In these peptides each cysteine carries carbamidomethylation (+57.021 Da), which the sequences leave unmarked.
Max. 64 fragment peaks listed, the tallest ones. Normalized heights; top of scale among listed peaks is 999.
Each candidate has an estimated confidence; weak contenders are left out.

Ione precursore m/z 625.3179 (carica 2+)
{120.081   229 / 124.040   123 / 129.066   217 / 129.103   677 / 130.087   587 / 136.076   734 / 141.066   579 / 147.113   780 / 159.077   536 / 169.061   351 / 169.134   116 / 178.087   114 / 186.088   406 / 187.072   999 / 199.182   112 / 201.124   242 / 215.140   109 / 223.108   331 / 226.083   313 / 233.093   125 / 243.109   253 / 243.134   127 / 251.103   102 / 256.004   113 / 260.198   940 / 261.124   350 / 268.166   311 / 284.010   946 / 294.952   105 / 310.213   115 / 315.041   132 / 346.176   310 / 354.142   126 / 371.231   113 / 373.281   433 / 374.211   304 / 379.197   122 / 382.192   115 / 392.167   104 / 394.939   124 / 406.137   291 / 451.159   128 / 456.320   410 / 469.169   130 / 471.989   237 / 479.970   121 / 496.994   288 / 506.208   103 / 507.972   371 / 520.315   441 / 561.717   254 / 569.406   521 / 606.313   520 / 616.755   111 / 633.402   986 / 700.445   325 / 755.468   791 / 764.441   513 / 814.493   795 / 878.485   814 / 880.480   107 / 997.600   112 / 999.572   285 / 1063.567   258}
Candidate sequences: {"GEGQNMLM[+15.9949]ILK": 0.98}
Modified residues: oxidation on M8 | Elemental formula: C52H92N14O17S2 | Monoisotopic mass: 1248.6206 Da | Intensity explained: 54% | From protein: Amyloid-beta A4 precursor protein-binding family B member 3 (APBB3, O95704) | Location: 165-175 | Taxon: Homo sapiens | Measured neutral mass: 1248.621 Da
Fragment annotation:
| m/z | ion |
|---|---|
| 147.11 | y1 |
| 260.20 | y2 |
| 373.28 | y3 |
| 520.32 | y4 |
| 633.40 | y5 |
| 764.44 | y6 |
| 878.49 | y7 |
| 1063.57 | y9 |
| 187.07 | b2 |
| 129.10 | y1-H2O |
| 130.09 | y1-NH3 |
| 456.32 | y4-CH4SO |
| 569.41 | y5-CH4SO |
| 700.45 | y6-CH4SO |
| 374.21 | y6-NH3²⁺ |
| 814.49 | y7-CH4SO |
| 999.57 | y9-CH4SO |
| 169.06 | b2-H2O |
| 226.08 | b3-H2O |
| 354.14 | b4-H2O |
| 469.17 | b5-NH3 |
| 159.08 | a2 |
| 392.17 | internal-MLM[+15.9949] |
| 506.21 | internal-NMLM[+15.9949] |

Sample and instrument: Organism(s): Homo sapiens. Peptide fragmentation: HCD.